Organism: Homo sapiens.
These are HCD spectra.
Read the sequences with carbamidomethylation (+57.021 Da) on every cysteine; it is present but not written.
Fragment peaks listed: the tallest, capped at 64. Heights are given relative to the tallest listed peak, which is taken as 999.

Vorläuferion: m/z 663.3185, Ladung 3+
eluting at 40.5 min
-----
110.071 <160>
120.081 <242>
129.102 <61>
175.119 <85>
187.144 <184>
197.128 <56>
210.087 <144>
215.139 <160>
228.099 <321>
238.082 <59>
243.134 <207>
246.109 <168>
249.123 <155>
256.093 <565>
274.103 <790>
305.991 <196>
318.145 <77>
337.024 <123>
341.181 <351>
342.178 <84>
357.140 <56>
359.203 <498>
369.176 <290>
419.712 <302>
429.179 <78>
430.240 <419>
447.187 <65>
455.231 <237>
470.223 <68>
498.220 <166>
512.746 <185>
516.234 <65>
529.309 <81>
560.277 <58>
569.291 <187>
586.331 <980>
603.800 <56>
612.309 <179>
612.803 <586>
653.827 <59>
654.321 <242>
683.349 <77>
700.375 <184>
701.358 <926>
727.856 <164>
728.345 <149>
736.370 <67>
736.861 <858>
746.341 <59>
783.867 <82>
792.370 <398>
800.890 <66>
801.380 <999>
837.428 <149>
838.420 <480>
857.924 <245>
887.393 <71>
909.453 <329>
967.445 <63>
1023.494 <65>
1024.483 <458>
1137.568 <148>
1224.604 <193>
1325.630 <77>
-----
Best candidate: DGTIEFTSIDAHN[Deamidated]GVAPSR
Estimated confidence: secure
Modified residues: deamidation on N13
Chemical formula: C84H130N24O32
Monoisotopic mass: 1986.9283 Da
Precursor mass error: +2.7 ppm
Share of listed intensity explained: 83%
Order taken from the database: D1-T3, F6-T7, P17-S18
Ions assigned: 801.38 (y15^2+), 586.33 (y6), 701.36 (y7), 736.86 (y14^2+), 274.10 (b3), 612.80 (y12^2+), 256.09 (b3-H2O), 359.20 (y3), 838.42 (y8), 1024.48 (y10), 430.24 (y4), 792.37 (y15-H2O^2+), 909.45 (y9), 419.71 (y8^2+), 369.18 (b4-H2O), 857.92 (y16^2+), 654.32 (y13-H2O^2+), 120.08 (imm. F), 455.23 (y9^2+), 243.13 (internal IE), 1224.60 (y12), 569.29 (y11^2+), 512.75 (y10^2+), 187.14 (internal TI-CO), 246.11 (a3), 498.22 (b5-H2O), 727.86 (y14-H2O^2+), 215.14 (internal TI), 110.07 (imm. H), 249.12 (internal FT), 728.35 (y14-NH3^2+), 1137.57 (y11), 175.12 (y1), 342.18 (y3-NH3), 529.31 (y5), 683.35 (y7-H2O), 516.23 (b5), 746.34 (b7-H2O), 560.28 (y11-H2O^2+), 197.13 (internal TI-H2O), 603.80 (y12-H2O^2+)